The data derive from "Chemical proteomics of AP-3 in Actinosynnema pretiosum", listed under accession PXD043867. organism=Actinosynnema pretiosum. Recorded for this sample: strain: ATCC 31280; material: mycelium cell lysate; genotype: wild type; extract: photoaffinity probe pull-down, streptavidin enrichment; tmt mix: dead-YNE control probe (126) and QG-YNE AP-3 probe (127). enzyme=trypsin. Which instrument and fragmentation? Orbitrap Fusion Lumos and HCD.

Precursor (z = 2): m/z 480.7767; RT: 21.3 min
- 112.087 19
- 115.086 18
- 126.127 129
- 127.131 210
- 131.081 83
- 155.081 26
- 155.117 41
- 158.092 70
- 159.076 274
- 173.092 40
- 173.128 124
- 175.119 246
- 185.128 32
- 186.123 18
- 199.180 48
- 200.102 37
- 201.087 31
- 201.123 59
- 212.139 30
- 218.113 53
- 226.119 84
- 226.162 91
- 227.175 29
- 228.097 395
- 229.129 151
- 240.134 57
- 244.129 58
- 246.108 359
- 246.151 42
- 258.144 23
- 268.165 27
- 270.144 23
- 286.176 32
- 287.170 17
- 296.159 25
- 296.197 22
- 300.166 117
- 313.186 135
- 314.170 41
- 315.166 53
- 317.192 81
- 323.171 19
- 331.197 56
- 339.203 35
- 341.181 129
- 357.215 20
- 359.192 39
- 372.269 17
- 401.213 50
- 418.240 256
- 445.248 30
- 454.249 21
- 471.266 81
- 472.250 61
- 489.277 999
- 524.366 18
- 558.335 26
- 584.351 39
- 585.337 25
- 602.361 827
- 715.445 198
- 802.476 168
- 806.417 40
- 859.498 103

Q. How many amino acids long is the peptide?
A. The peptide is 10 residues long.

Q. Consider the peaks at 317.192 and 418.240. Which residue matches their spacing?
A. The interval measures 101.048 and matches threonine (T), residue mass 101.048.

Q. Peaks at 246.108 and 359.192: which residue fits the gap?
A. Gap 113.084: leucine or isoleucine (L/I), residue mass 113.084.

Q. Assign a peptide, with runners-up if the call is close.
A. TGSLIATAAR
Match confidence: secure, 99%

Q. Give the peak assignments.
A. imm R-NH3 (112.09), a2+ (131.08), int(AT-H2O) (155.08), y1-NH3+ (158.09), b2+ (159.08), int(AT) (173.09), int(SL-CO) (173.13), y1+ (175.12), int(IA) (185.13), int(LI-CO) (199.18), int(SL) (201.12), a3+ (218.11), int(ATA-H2O) (226.12), int(LI) (227.18), b3-H2O+ (228.10), y2-NH3+ (229.13), int(GSL-H2O) (240.13), int(ATA) (244.13), b3+ (246.11), int(GSL) (258.14), int(IAT-H2O) (268.17), int(IAT) (286.18), y3-NH3+ (300.17), int(ATAA) (315.17), y3+ (317.19), a4+ (331.20), b4-H2O+ (341.18), int(IATA) (357.22), b4+ (359.19), y4-NH3+ (401.21), y4+ (418.24), y5-H2O+ (471.27), y5-NH3+ (472.25), y5+ (489.28), y6-H2O+ (584.35), y6-NH3+ (585.34), y6+ (602.36), y7+ (715.45), y8+ (802.48), y9+ (859.50)